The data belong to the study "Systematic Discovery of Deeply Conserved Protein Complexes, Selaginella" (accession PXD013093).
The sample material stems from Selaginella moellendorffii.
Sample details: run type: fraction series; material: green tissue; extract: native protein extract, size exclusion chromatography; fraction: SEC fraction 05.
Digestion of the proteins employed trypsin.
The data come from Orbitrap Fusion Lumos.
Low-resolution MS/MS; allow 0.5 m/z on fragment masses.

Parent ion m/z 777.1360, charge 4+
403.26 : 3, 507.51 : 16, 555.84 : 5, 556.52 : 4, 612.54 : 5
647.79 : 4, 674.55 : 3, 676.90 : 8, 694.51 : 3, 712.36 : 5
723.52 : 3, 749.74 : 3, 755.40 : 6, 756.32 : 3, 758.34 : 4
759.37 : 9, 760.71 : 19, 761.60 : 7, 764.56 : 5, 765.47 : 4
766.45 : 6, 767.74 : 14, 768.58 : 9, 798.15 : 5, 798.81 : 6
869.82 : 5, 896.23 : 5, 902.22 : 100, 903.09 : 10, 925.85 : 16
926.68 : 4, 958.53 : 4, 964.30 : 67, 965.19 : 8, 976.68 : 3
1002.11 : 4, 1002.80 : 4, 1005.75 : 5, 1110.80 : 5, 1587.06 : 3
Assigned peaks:
902.22,y24(3+)
964.30,y26(3+)
760.71,y14(2+)
507.51,y9(2+) or y14(3+)
925.85,y25(3+)
755.40,y20(3+)
766.45,y7-18
555.84,y10(2+)
612.54,y11(2+)
798.15,y21(3+)
647.79,y12(2+)
403.26,b4
674.55,y18(3+)
Ranked matches:
* TDDAPTIEEIKDEEPQALPTQESAPKPR, 99%
PTMs: none; Monoisotopic mass: 3104.5150 Da; Error: -0.0 ppm; Intensity explained: 63%; Cleavages seen: 10 of 27; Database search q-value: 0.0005; Source protein: Uncharacterized protein (SELMODRAFT_448920, D8TB65); Location: 477-504; Taxon: Selaginella moellendorffii